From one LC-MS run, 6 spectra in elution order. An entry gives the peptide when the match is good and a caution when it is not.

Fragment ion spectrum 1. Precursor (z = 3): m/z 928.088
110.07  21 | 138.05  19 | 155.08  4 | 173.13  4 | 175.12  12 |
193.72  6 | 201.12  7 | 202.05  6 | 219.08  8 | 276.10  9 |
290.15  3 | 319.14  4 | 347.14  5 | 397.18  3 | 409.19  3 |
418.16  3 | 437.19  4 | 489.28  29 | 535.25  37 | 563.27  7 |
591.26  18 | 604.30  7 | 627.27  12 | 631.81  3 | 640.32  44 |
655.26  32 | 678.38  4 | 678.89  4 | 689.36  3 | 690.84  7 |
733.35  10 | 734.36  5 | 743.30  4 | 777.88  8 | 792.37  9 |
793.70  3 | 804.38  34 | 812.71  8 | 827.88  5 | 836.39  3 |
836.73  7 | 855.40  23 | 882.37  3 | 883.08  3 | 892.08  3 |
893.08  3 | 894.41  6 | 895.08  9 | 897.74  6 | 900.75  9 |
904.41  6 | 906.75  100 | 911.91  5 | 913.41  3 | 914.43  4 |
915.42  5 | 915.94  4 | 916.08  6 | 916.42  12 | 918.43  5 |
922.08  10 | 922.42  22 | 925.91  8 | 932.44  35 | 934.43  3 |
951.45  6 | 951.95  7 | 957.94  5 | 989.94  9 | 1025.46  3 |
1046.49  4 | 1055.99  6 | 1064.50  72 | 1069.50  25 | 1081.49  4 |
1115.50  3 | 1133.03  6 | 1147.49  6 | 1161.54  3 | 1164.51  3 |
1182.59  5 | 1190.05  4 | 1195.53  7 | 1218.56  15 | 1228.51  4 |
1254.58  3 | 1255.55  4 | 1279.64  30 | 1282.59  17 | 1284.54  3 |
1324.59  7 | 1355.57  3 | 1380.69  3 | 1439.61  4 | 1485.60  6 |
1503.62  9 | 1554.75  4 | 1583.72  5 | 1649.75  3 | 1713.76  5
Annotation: 906.75 is prec-CH4SO+++ | 1064.50 is y19++ | 640.32 is y11++ | 535.25 is y9++ | 932.44 is y8 | 804.38 is y7 | 655.26 is b8 | 1279.64 is y11 | 489.28 is y4 | 1069.50 is y9 | 855.40 is y25+++ | 922.42 is prec-NH3+++ | 110.07 is imm. H | 591.26 is b8-CH4SO | 1282.59 is y25++ | 1218.56 is y23++ | 175.12 is y1 | 627.27 is a8 | 733.35 is y6 | 922.08 is prec-H2O+++ | 276.10 is b3 | 989.94 is b20++ | 1503.62 is b16 | 925.91 is b19++ | 777.88 is y14++ | 219.08 is b2 | 951.95 is y17++ M+1 | 604.30 is y5 | 836.73 is y24+++ M+1 | 690.84 is y12++ | 1147.49 is b23++ | 1133.03 is y20++ | 1055.99 is y19-NH3++ | 904.41 is y26+++ | 951.45 is y17++ | 1485.60 is b16-H2O | 734.36 is y13++ | 347.14 is b4 | 1182.59 is y10 | 1713.76 is b18 | 915.42 is y8-NH3 | 319.14 is a4 | 1190.05 is y22++ | 743.30 is b16-H2O++ | 915.94 is y16++ | 914.43 is y8-H2O | 1554.75 is y14 | 1228.51 is b13 | 1439.61 is b16-CH4SO | 155.08 is b2-CH4SO | 836.39 is y24+++ | 1649.75 is b18-CH4SO | 1380.69 is y12 | 397.18 is b6-CH4SO | 1025.46 is b21++ | 1161.54 is y21++ | 1164.51 is b13-CH4SO | 631.81 is y11-NH3++
Top hit: AM[Oxidation]GAGGGHPEAFESSTPLHQAEDSQVR
Conf.: high

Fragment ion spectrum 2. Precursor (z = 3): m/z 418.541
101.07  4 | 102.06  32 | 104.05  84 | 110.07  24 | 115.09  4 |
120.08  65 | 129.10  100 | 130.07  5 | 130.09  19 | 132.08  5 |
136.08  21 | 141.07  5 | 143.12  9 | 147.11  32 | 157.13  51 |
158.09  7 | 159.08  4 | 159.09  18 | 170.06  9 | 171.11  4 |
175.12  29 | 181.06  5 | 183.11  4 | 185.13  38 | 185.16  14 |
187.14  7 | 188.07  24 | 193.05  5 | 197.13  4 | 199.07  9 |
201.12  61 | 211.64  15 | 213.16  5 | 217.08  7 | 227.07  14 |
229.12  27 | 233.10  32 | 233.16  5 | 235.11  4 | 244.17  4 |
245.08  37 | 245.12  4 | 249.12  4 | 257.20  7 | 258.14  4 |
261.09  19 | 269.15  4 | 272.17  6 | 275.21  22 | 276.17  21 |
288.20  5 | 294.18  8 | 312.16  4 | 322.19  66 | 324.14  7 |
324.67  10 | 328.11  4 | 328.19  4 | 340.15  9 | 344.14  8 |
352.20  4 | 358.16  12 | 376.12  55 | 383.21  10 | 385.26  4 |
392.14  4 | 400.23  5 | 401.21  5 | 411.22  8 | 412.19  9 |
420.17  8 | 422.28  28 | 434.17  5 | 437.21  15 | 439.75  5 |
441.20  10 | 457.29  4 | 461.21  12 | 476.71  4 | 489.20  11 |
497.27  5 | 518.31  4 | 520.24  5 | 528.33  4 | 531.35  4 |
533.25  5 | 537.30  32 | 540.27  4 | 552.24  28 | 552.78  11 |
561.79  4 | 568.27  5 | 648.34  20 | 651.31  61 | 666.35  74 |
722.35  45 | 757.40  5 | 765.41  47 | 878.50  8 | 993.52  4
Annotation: 129.10 is y1-H2O | 104.05 is imm. M | 666.35 is y5 | 120.08 is imm. F | 376.12 is b3 | 765.41 is y6 | 102.06 is imm. E | 147.11 is y1 | 233.10 is a2 | 537.30 is y4 | 422.28 is y3 | 275.21 is y2 | 648.34 is y5-H2O | 130.09 is y1-NH3 | 261.09 is b2 | 211.64 is y3++ | 358.16 is internal EDL | 461.21 is a4 | 552.78 is y9-H2O++ | 489.20 is b4 | 383.21 is y6++ | 324.67 is y5-H2O++ | 340.15 is internal EDL-H2O | 878.50 is y7 | 344.14 is internal VED | 257.20 is y2-H2O | 439.75 is y7++ | 520.24 is internal EDFK | 497.27 is y8++ | 392.14 is internal EDF | 328.19 is internal DLV | 561.79 is y9++ | 269.15 is y4++ | 993.52 is y8
Top hit: MEDLVEDFKK
Conf.: high

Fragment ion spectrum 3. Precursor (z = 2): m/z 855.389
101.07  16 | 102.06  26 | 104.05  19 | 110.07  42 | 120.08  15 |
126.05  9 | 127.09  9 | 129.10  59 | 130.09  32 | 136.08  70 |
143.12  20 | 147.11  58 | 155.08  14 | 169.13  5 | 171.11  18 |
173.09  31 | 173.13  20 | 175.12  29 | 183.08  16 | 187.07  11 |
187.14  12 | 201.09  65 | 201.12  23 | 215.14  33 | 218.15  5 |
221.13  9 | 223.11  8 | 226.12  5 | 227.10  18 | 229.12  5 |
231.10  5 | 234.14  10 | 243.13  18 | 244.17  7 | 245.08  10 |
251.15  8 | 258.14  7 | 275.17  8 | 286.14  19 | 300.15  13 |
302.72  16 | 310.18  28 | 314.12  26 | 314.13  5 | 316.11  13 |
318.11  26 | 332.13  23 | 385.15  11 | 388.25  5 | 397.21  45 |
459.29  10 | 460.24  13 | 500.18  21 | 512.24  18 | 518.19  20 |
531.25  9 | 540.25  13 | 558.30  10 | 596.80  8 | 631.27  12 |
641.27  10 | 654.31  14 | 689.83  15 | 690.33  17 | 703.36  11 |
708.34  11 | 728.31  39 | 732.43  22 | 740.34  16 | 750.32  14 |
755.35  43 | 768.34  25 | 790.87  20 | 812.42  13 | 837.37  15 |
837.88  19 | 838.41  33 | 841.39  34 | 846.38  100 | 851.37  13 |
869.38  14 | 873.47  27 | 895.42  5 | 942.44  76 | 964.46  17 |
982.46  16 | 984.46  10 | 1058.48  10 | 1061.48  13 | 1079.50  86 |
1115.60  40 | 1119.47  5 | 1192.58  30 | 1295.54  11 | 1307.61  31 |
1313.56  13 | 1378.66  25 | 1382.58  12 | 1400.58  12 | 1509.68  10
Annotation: 846.38 is prec-H2O++ | 1079.50 is y9 | 942.44 is y8 | 136.08 is imm. Y | 201.09 is b2 | 129.10 is y1-H2O | 147.11 is y1 | 397.21 is y3 | 755.35 is y13++ | 110.07 is imm. H | 728.31 is y6 | 841.39 is y7 | 215.14 is internal TL | 130.09 is y1-NH3 | 1307.61 is y11 | 173.09 is a2 | 1192.58 is y10 | 310.18 is y2 | 318.11 is internal MAD | 314.12 is b3-H2O | 102.06 is a1 | 1378.66 is y12 | 768.34 is b7 | 201.12 is internal LS | 332.13 is b3 | 500.18 is b5-H2O | 518.19 is b5 | 173.13 is internal LS-CO | 790.87 is y14++ | 104.05 is imm. M | 512.24 is y4 | 964.46 is b9-H2O | 690.33 is y12++ M+1 | 183.08 is b2-H2O | 740.34 is a7 | 982.46 is b9 | 689.83 is y12++ | 869.38 is b8 | 654.31 is y11++ | 750.32 is b7-H2O | 300.15 is internal ADL | 1313.56 is b12 | 1061.48 is y9-H2O | 540.25 is y9++ | 851.37 is b8-H2O | 1382.58 is b13-H2O | 187.14 is internal TL-CO | 1400.58 is b13 | 631.27 is b6 | 187.07 is internal AD | 1295.54 is b12-H2O | 385.15 is b4-H2O | 641.27 is y5 | 245.08 is internal ED | 1509.68 is y13 | 531.25 is y9-H2O++ | 251.15 is internal LH | 596.80 is y10++ | 229.12 is internal DL
Top hit: EAMADLHTLSEDSYK
Conf.: high

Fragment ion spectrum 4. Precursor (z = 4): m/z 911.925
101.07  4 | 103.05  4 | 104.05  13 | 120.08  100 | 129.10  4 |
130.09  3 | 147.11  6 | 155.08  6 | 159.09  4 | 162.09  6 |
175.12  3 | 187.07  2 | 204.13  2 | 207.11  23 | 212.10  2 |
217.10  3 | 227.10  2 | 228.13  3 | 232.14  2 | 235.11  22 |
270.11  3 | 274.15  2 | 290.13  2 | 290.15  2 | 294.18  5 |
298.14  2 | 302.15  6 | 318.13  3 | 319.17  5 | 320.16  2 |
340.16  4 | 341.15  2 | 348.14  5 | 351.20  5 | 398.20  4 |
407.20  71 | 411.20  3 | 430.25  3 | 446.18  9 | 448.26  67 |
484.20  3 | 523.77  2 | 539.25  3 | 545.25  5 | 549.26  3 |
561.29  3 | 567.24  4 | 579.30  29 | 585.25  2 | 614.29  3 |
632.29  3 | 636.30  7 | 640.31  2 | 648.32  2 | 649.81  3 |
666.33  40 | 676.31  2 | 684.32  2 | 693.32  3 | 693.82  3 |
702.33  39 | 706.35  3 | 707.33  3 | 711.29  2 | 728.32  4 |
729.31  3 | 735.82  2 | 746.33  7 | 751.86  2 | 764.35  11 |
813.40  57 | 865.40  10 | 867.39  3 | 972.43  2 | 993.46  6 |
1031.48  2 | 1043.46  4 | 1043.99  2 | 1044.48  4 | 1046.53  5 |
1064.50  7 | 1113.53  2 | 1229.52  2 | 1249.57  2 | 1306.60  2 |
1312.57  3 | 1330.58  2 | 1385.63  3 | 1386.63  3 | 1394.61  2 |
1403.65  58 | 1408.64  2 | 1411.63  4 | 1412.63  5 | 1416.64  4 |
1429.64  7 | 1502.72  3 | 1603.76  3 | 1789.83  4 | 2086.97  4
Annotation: 1403.65 is y15 | 702.33 is y15++ | 104.05 is imm. M | 764.35 is y8 | 865.40 is y9 | 446.18 is internal WMQ | 636.30 is y6 | 1064.50 is y11 | 302.15 is y3-NH3 | 993.46 is y10 | 545.25 is internal WMQV | 319.17 is y3 | 340.16 is internal PGGQ | 101.07 is imm. Q | 1416.64 is y28++ | 2086.97 is y22 | 1789.83 is y19 | 159.09 is imm. W | 1386.63 is y15-NH3 | 549.26 is y5 | 693.32 is y15-H2O++ | 1603.76 is y17 | 411.20 is internal PGGQA | 1502.72 is y16 | 693.82 is y15-NH3++ | 484.20 is internal PEAGE | 318.13 is internal STE | 707.33 is y7 | 175.12 is y1 | 1385.63 is y15-H2O | 1306.60 is y14 | 232.14 is y2 | 751.86 is y16++ | 1043.99 is y22++ | 1249.57 is y13 | 298.14 is internal PEA | 341.15 is internal NPE | 212.10 is b2-H2O | 585.25 is internal PEAGET
Top hit: TQPGSGQRWMQVSNPEAGETVPGGQAQTGASTESGR via the M+1 peak
Conf.: fairly high

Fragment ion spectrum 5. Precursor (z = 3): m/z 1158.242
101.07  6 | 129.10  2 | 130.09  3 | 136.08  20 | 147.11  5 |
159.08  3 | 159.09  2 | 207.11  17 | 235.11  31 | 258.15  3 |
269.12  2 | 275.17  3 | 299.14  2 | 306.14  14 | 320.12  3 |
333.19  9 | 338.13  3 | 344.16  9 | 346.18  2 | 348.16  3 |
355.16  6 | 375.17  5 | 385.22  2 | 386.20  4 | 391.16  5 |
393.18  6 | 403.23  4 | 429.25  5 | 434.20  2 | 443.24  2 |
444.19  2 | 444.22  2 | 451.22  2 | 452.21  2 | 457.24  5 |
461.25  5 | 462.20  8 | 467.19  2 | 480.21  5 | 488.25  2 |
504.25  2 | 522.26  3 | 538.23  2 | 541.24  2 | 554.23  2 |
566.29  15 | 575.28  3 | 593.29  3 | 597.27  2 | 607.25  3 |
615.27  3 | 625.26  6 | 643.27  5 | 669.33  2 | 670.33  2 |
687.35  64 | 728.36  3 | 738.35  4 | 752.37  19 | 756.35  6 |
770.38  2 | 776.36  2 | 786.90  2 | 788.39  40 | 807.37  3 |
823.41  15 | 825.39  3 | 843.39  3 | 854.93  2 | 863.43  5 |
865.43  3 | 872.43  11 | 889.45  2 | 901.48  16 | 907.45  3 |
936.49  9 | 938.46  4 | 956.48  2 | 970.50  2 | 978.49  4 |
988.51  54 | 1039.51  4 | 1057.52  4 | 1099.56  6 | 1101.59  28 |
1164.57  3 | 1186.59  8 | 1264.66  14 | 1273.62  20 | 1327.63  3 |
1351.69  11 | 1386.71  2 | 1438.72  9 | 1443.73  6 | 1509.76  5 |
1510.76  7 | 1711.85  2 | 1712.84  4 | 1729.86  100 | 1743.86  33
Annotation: 687.35 is y5 | 988.51 is y8 | 788.39 is y6 | 1743.86 is y15 | 235.11 is internal YA | 1101.59 is y9 | 136.08 is imm. Y | 207.11 is internal YA-CO | 901.48 is y7 | 306.14 is internal YAA | 1264.66 is y10 | 872.43 is y15++ | 1351.69 is y11 | 333.19 is y2 | 1438.72 is y12 | 1510.76 is y13 M+1 | 101.07 is imm. Q | 355.16 is b4-NH3 | 393.18 is internal YAAS | 147.11 is y1 | 1509.76 is y13 | 461.25 is y3 | 863.43 is y15-H2O++ | 386.20 is internal SK[Acetyl]Q | 320.12 is internal SSY-H2O | 338.13 is internal SSY | 258.15 is internal SK[Acetyl] | 159.08 is internal TG | 130.09 is y1-NH3 | 541.24 is internal PEQW | 970.50 is y8-H2O | 444.19 is internal EQW | 451.22 is internal SSYL | 669.33 is y5-H2O | 443.24 is y3-H2O | 444.22 is y3-NH3 | 129.10 is y1-H2O | 770.38 is y6-H2O | 159.09 is imm. W | 670.33 is y5-NH3
Top hit: NTGVETTTPSK[Acetyl]QSNNKYAASSYLSLTPEQWK
Conf.: low
Lower-ranked matches: NTGVETTTPSKQSNNK[Acetyl]YAASSYLSLTPEQWK (very low)
These differ only in where the modification sits.

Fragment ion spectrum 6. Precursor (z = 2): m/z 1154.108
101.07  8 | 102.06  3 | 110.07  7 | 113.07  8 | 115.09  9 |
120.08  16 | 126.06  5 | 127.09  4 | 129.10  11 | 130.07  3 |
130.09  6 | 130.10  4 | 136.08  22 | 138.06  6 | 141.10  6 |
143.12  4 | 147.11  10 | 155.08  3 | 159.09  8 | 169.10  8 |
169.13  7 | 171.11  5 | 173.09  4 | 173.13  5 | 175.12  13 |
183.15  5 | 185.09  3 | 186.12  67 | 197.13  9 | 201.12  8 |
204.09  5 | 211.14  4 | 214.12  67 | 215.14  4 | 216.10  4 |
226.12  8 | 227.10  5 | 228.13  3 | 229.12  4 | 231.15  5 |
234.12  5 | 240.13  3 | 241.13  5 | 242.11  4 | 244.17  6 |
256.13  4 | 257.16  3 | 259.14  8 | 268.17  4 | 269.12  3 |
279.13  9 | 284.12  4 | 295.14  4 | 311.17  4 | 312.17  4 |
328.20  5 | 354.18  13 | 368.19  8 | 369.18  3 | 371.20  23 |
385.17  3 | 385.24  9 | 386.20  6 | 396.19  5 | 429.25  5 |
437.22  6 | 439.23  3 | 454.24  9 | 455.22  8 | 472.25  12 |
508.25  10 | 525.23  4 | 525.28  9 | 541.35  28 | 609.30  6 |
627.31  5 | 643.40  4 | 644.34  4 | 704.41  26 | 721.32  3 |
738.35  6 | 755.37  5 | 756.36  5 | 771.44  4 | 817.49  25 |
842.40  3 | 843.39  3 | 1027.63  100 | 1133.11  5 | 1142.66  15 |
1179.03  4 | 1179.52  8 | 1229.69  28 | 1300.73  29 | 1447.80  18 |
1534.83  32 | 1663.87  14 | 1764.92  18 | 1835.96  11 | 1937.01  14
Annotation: 1027.63 is y9 | 186.12 is a2 | 214.12 is b2 | 1534.83 is y14 | 1300.73 is y12 | 1229.69 is y11 | 541.35 is y5 | 704.41 is y6 | 817.49 is y7 | 371.20 is b3 | 136.08 is imm. Y | 1447.80 is y13 | 1764.92 is y16 | 120.08 is imm. F | 1142.66 is y10 | 1937.01 is y18 | 1663.87 is y15 | 354.18 is b3-NH3 | 472.25 is b4 | 1835.96 is y17 | 385.24 is y4 | 197.13 is internal PV | 525.28 is b5-H2O | 454.24 is b4-H2O | 259.14 is internal R[Deamidated]T | 455.22 is b4-NH3 | 169.13 is internal PV-CO | 429.25 is internal VR[Deamidated]TA | 627.31 is b6-NH3 | 241.13 is internal R[Deamidated]T-H2O | 231.15 is internal R[Deamidated]T-CO | 756.36 is b7-NH3 | 171.11 is y2-H2O | 183.15 is internal PI-CO | 755.37 is b7-H2O | 173.09 is internal TA | 644.34 is b6 | 643.40 is internal PILYR | 268.17 is internal PVA | 211.14 is internal PI | 842.40 is b8-H2O | 155.08 is internal TA-H2O | 257.16 is internal VR[Deamidated] | 102.06 is imm. E
Top hit: NVR[Deamidated]TATESFASDPILYRPVAV
Conf.: high

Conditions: The sample was obtained from Homo sapiens. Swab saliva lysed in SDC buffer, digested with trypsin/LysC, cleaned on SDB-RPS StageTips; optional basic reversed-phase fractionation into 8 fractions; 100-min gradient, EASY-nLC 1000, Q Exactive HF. Conditions of this sample: material: saliva; clinical group: healthy; fraction: 6. Precursors were fragmented using HCD.